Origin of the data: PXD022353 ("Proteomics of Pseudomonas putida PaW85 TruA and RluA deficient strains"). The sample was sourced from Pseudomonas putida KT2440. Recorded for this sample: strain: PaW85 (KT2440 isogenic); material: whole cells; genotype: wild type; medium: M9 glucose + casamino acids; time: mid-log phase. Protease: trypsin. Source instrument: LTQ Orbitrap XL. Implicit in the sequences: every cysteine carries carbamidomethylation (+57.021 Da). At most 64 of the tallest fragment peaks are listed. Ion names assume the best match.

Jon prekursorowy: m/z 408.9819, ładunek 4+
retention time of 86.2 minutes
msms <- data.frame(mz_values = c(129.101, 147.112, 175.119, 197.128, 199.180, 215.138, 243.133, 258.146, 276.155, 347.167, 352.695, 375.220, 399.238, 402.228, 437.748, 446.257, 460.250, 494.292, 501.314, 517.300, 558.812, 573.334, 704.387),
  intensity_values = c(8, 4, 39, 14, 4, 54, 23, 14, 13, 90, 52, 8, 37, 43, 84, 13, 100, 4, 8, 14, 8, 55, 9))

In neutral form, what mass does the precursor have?
It comes to 1631.898 Da, via (m/z − 1.00728) × 4.

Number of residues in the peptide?
Residues: 15.

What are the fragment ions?
ion	m/z
b8++	437.748
internal IE-CO	215.138
b6++	352.695
b7++	402.228
b3-H2O++	175.119
internal IE	243.133
y2-H2O	258.146
y5	517.300
y4	446.257
y2	276.155
b6	704.387
y1-H2O	129.101
b10++	558.812
y3	375.220
y1	147.112
b9++	494.292

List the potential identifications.
RPLAEHVAIEAAVEK
P(correct): 99%

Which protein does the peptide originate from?
Acetolactate synthase (PP_1157, Q877U6), residues 179 to 193.

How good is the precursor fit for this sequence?
The deviation from the calculated m/z of 408.9822 is -0.6 ppm.

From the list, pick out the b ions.
b6, b7, b8, b9 and b10.